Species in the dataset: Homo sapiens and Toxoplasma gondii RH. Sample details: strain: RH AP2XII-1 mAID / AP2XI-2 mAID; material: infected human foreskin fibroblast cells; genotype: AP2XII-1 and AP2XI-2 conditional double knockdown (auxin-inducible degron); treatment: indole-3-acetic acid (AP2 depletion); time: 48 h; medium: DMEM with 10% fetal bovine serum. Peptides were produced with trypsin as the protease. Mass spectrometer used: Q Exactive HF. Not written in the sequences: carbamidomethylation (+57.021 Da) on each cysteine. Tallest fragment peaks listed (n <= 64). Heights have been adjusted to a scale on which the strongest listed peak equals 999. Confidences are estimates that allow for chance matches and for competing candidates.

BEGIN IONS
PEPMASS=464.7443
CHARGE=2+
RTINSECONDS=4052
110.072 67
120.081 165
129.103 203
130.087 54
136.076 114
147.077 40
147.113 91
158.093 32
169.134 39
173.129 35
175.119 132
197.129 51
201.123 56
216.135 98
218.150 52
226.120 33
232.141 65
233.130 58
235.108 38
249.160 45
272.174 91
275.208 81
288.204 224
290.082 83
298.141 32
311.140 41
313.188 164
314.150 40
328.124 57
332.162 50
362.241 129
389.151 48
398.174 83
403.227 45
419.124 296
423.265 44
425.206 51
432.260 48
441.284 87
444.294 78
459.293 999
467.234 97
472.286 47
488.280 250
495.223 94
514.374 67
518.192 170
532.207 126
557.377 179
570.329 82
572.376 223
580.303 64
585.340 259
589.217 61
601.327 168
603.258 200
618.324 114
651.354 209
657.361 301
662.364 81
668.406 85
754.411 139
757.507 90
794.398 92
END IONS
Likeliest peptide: SSPSFYLK, probability 90%
Modified residues: none | Calculated mass: 927.4702 Da | Share of listed intensity explained: 17% | Source protein: C3H1-type domain-containing protein (BN1205_004550, B6KGY9) | Residues the ladder does not order: Y6-L7
Peak identities: 120.08 (imm(F)) | 129.10 (y1-H2O) | 130.09 (y1-NH3) | 136.08 (imm(Y)) | 147.08 (a2) | 147.11 (y1) | 423.27 (y3) | 570.33 (y4) | 657.36 (y5) | 754.41 (y6)